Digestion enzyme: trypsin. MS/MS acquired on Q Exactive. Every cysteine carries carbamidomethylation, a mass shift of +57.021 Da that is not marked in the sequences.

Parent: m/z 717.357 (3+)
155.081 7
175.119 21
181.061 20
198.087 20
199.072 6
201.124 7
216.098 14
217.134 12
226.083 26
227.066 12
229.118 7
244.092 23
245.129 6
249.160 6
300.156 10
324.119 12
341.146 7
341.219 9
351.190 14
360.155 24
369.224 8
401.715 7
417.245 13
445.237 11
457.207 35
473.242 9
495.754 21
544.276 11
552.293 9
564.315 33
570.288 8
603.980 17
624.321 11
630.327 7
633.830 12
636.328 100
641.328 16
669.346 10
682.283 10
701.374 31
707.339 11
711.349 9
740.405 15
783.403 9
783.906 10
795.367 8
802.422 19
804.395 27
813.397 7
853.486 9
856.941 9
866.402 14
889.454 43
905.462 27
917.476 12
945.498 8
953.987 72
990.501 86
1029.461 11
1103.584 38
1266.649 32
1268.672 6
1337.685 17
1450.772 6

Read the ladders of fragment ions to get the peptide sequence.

Neutral mass 2149.049 Da (precursor m/z 717.357, 3+).

The y series goes from the C-terminus, and its starting value is water plus a proton (19.018):
y1 175.119: +156.101 = R
y3 417.245: +242.126 = perhaps E + L/I, or K + N (order unknown)
y4 564.315: +147.070 = F
y5 701.374: +137.059 = H
y6 802.422: +101.048 = T
y7 889.454: +87.032 = S
y8 990.501: +101.047 = T
y9 1103.584: +113.083 = L/I
y10 1266.649: +163.065 = Y
y11 1337.685: +71.036 = A
y12 1450.772: +113.087 = L/I
Whole peptide (MH+) minus the last y ion: 699.28 = a stretch of undetermined residues

b ions in order from the N-terminus, measured from a proton (1.007):
b2 244.092: +243.085 = perhaps D + Q, or E + N, or G + W (order unknown)
b3 341.146: +97.054 = P

From b 341.146, y 1450.772 and the neutral mass: 359.15 = a stretch of undetermined residues

Putting the steps together: <243.085>P<359.15>LAYLTSTHF<242.126>R. This is not a full sequence. I and L are not distinguished.

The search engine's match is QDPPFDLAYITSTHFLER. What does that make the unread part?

- QD: calculated 243.086, observed 243.085
- PFD: calculated 359.148, observed 359.15
- LE: calculated 242.127, observed 242.126
Its calculated mass is 2149.048 Da, and the precursor gives 2149.049.

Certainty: 0.99
Matched peaks: y1 (175.119) | y3 (417.245) | y4 (564.315) | y5 (701.374) | y5++ (351.190) | y6 (802.422) | y6++ (401.715) | y7 (889.454) | y8 (990.501) | y8++ (495.754) | y9 (1103.584) | y9++ (552.293) | y10 (1266.649) | y10++ (633.830) | y11 (1337.685) | y11++ (669.346) | y12 (1450.772) | y13++ (783.403) | y14++ (856.941) | y15++ (905.462) | y15+++ (603.980) | y16++ (953.987) | y16+++ (636.328) | b2 (244.092) | b3 (341.146) | b2-H2O (226.083) | b2-NH3 (227.066) | b3-NH3 (324.119) | b6-H2O (682.283) | b7-H2O (795.367) | b8-H2O (866.402) | b9-H2O (1029.461) | a2 (216.098) | precursor-H2O+++ (711.349) | internal-DL-CO (201.124) | internal-PF-CO (217.134) | internal-DL (229.118) | internal-PF (245.129) | internal-DLA (300.156) | internal-PFD (360.155) | internal-DPPF (457.207) | internal-PFDL (473.242) | internal-PFDLA (544.276) | internal-PPFDL (570.288) | internal-PPFDLA (641.328) | internal-PFDLAY (707.339) | y13++ isotope (783.906)